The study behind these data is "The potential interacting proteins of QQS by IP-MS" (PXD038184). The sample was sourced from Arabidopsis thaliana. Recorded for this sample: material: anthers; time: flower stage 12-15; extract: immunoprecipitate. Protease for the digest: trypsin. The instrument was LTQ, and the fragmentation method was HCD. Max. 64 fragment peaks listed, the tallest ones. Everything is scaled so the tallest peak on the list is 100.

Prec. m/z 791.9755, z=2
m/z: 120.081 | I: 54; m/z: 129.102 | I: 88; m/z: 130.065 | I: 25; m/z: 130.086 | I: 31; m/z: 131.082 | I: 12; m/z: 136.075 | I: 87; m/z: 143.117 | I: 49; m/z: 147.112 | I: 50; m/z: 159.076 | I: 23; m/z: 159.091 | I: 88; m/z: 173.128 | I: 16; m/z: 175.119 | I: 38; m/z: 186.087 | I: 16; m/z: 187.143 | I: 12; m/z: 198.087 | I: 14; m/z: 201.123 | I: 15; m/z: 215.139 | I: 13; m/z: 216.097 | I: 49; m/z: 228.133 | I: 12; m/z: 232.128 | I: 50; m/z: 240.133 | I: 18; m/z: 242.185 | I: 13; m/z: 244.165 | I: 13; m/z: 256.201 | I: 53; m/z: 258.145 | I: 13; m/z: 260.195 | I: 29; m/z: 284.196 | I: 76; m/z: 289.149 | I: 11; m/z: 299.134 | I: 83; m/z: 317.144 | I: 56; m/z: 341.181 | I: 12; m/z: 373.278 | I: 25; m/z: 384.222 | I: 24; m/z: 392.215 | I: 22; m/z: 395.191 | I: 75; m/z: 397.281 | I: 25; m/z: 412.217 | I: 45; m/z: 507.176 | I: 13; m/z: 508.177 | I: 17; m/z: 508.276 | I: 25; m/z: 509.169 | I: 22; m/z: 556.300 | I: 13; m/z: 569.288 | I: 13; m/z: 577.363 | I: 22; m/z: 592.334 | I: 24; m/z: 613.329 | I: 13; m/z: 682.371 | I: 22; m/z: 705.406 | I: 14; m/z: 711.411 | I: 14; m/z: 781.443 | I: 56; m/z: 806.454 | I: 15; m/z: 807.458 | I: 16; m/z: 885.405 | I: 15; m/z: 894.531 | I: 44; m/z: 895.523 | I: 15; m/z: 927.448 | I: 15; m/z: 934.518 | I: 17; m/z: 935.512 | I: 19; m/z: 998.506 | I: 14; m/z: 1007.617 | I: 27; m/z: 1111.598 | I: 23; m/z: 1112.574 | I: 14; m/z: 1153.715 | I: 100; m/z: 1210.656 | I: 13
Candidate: [+57.0215]-TGTIPDKDILVLIK
Certainty: 0.85
Mods: carbamidomethylation on the N-terminus | Intensity explained: 39% | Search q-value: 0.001
Peak annotations:
y_1	147.11
y_2	260.20
y_3	373.28
y_10	1153.72
y_10++	577.36
b_1	159.08
b_2	216.10
b_3	317.14
b_9	998.51
b_10	1111.60
b_10++	556.30
b_11	1210.66
y_1-H2O	129.10
y_1-NH3	130.09
y_2-H2O	242.19
b_2-H2O	198.09
b_3-H2O	299.13
b_4-H2O	412.22
a_1	131.08
a_3	289.15
int PDK	341.18
int PDKDI	569.29
int PDKDIL	682.37